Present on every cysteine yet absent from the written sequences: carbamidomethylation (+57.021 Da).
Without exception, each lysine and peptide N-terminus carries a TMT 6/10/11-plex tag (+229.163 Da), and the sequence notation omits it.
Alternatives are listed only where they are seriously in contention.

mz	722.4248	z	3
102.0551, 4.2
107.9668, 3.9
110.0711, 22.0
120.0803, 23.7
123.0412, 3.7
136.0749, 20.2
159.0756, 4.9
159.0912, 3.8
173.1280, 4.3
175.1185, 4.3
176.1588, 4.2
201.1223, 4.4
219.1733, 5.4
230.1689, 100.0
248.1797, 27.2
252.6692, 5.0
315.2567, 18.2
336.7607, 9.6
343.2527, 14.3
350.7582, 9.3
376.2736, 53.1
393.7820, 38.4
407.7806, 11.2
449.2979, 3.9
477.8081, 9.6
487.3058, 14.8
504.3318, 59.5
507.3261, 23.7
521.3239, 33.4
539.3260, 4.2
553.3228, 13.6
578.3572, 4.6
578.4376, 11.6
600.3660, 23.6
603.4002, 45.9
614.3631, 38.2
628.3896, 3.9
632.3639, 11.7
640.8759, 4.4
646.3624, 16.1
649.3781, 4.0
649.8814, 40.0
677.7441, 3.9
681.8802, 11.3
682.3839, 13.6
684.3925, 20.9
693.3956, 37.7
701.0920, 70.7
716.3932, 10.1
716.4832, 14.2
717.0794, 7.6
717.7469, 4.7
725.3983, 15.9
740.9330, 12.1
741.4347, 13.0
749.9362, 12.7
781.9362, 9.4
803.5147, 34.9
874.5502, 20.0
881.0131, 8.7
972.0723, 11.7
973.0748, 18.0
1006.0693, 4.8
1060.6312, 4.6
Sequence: IKNM(ox)GSWASLVQK (confidence 99%)
Modified residues: oxidation on M4; Molecular formula: C89[13C]12H168N21[15N]3O25S; Mass error: -5.6 ppm; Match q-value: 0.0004; Precursor neutral mass: 2164.253 Da
What each peak is:
102.0551, 4.2 <?>
107.9668, 3.9 <?>
110.0711, 22.0 <?>
120.0803, 23.7 <?>
123.0412, 3.7 <?>
136.0749, 20.2 <?>
159.0756, 4.9 <?>
159.0912, 3.8 <immonium W>
173.1280, 4.3 <?>
175.1185, 4.3 <?>
176.1588, 4.2 <?>
201.1223, 4.4 <?>
219.1733, 5.4 <?>
230.1689, 100.0 <tag ion>
248.1797, 27.2 <?>
252.6692, 5.0 <y2^2>
315.2567, 18.2 <a1>
336.7607, 9.6 <?>
343.2527, 14.3 <b1>
350.7582, 9.3 <b2^2>
376.2736, 53.1 <y1>
393.7820, 38.4 <?>
407.7806, 11.2 <b3^2>
449.2979, 3.9 <?>
477.8081, 9.6 <?>
487.3058, 14.8 <y2-NH3>
504.3318, 59.5 <y2>
507.3261, 23.7 <?>
521.3239, 33.4 <?>
539.3260, 4.2 <?>
553.3228, 13.6 <b6^2>
578.3572, 4.6 <?>
578.4376, 11.6 <?>
600.3660, 23.6 <?>
603.4002, 45.9 <y3>
614.3631, 38.2 <?>
628.3896, 3.9 <?>
632.3639, 11.7 <?>
640.8759, 4.4 <?>
646.3624, 16.1 <b7^2>
649.3781, 4.0 <?>
649.8814, 40.0 <?>
677.7441, 3.9 <?>
681.8802, 11.3 <b8^2>
682.3839, 13.6 <b8^2 iso1>
684.3925, 20.9 <?>
693.3956, 37.7 <?>
701.0920, 70.7 <parent-CH4SO^3>
716.3932, 10.1 <b9-H2O^2>
716.4832, 14.2 <y4>
717.0794, 7.6 <?>
717.7469, 4.7 <?>
725.3983, 15.9 <b9^2>
740.9330, 12.1 <?>
741.4347, 13.0 <?>
749.9362, 12.7 <?>
781.9362, 9.4 <b10^2>
803.5147, 34.9 <y5>
874.5502, 20.0 <y6>
881.0131, 8.7 <?>
972.0723, 11.7 <?>
973.0748, 18.0 <?>
1006.0693, 4.8 <?>
1060.6312, 4.6 <y7>

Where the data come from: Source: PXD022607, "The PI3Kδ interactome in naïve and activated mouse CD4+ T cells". The sample was prepared from Mus musculus. Sample conditions: material: CD4+ T cell blasts; extract: streptavidin affinity purification; mixed: p110δ-AviTag vs control pull-down, unstimulated vs TCR-stimulated. enzyme=trypsin. The instrument was Q Exactive Plus, and the fragmentation method was HCD.